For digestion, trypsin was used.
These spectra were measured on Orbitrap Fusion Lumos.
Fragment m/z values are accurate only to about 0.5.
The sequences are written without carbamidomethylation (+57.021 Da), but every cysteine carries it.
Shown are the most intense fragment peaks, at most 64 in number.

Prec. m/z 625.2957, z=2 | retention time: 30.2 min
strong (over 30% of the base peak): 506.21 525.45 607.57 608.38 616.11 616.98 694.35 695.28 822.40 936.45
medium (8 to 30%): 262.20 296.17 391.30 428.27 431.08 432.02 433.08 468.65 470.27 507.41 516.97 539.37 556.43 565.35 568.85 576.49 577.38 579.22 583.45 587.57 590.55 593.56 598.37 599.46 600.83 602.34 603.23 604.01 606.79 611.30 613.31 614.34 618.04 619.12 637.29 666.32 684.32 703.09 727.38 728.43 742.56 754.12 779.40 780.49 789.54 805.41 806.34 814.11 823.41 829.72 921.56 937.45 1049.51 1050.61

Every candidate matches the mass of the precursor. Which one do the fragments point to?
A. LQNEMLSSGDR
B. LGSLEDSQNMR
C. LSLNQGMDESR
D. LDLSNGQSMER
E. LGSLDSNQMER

Final answer: C, LSLNQGMDESR. Matched b and y ion counts: 2 for A, 1 for B, 14 for C, 2 for D and 1 for E.

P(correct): 0.99
Annotated peaks: 262.20 y2 | 296.17 b3-H2O | 391.30 y3 | 428.27 b4 | 506.21 y4 | 507.41 y4 iso1 | 525.45 y9 2+ | 539.37 b5-NH3 | 556.43 b5 | 568.85 y10 2+ | 613.31 b6 | 614.34 b6 iso1 | 616.11 precursor-H2O 2+ | 637.29 y5 | 694.35 y6 | 695.28 y6 iso1 | 727.38 b7-NH3 | 805.41 y7-NH3 | 822.40 y7 | 823.41 y7 iso1 | 936.45 y8 | 937.45 y8 iso1 | 1049.51 y9 | 1050.61 y9 iso1